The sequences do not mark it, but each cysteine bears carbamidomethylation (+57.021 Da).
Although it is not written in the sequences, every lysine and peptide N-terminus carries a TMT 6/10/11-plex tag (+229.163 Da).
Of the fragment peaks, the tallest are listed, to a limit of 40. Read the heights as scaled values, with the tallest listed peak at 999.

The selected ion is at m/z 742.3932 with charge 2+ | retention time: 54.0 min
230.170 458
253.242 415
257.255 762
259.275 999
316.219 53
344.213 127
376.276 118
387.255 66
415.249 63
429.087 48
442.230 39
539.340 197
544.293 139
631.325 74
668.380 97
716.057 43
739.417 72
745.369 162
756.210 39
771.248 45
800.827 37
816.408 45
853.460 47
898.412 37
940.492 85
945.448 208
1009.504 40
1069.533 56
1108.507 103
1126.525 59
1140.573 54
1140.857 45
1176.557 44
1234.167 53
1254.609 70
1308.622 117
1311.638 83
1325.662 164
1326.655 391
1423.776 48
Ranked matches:
#1 NAESNAEYK - confident, 99%
Chemical formula: C58[13C]8H104N14[15N]2O22 | Explained intensity: 38% | Backbone bonds with an ion: 8 of 8 | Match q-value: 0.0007 | Protein: Large ribosomal subunit protein uL22 (MGAL_10B051120, A0A8B6EA63) | Protein positions: 103-111 | Observed mass: 1482.772 Da | Residues whose order the peaks leave open: none
Assignments: 230.170: cleaved tag, 316.219: a1, 344.213: b1, 376.276: y1, 387.255: a2, 415.249: b2, 539.340: y2, 544.293: b3, 631.325: b4, 668.380: y3, 739.417: y4, 745.369: b5, 816.408: b6, 853.460: y5, 940.492: y6, 945.448: b7, 1069.533: y7, 1108.507: b8, 1140.573: y8

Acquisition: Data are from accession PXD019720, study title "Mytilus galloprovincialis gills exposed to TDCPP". Sample origin: Mytilus galloprovincialis. The sample: run type: fraction series; material: gills; mixed conditions: control, solvent control (acetone) and TDCPP 10 µg/L at 7 and 28 days; extract: high pH reversed-phase peptide fraction; fraction: fraction 1. The enzyme used for digestion was trypsin. Data were collected on LTQ Orbitrap Elite.